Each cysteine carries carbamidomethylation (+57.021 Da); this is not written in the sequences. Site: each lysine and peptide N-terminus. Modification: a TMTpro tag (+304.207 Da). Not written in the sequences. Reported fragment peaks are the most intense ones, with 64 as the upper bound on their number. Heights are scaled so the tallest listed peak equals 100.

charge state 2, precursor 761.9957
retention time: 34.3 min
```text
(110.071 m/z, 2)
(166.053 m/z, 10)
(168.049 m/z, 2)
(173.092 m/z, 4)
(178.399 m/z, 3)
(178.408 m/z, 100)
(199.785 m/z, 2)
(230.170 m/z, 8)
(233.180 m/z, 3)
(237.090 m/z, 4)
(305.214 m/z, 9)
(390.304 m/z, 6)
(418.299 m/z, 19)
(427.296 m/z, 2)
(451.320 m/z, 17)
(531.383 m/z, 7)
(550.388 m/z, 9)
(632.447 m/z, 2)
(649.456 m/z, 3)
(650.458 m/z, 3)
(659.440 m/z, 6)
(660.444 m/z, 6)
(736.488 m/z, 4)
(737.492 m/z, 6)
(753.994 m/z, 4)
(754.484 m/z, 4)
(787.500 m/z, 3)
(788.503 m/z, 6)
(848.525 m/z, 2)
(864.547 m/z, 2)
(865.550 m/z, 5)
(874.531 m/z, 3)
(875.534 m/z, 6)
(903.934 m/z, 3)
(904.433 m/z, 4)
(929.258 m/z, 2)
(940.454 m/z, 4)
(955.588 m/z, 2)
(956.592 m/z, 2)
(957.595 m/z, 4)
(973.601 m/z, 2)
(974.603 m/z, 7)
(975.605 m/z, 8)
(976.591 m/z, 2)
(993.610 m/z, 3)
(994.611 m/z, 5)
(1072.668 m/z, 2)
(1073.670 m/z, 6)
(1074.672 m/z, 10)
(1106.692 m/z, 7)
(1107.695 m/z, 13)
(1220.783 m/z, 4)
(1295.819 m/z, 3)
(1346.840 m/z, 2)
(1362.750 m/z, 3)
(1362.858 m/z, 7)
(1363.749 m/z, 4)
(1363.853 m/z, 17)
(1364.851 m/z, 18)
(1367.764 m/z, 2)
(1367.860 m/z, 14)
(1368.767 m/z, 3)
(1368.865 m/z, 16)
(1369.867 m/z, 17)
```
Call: ILQQSVVK
Certainty: 0.99
Modifications: only the fixed ones
Explained intensity: 24%
Cleavages seen: 7 of 7
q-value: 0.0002
Protein match: Phosducin-like protein 3 (PDCL3, Q9H2J4)
Organism: Homo sapiens
Precursor neutral mass: 1521.977 Da
Residues the ladder does not order: none
Interpreted peaks: b1 418.299; y1 451.320; y2 550.388; tag ion 305.214; y6-H2O isotope 975.605; b2 531.383; y6-H2O 974.603; a1 390.304; b3 659.440; y4 736.488; b4 787.500; b5 874.531; y3 649.456; b7 1072.668; b6 973.601; y5 864.547; b6-H2O isotope 956.592; b6-H2O 955.588

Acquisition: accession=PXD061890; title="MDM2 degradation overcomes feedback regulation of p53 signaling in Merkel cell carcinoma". Organism of origin: Homo sapiens. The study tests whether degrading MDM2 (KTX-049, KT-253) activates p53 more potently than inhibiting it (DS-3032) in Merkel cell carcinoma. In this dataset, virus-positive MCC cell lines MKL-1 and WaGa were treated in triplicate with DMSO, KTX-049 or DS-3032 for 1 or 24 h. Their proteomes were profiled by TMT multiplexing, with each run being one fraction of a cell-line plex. Protease for the digest: trypsin. The spectra come from Orbitrap Fusion Lumos, and fragmentation was by HCD.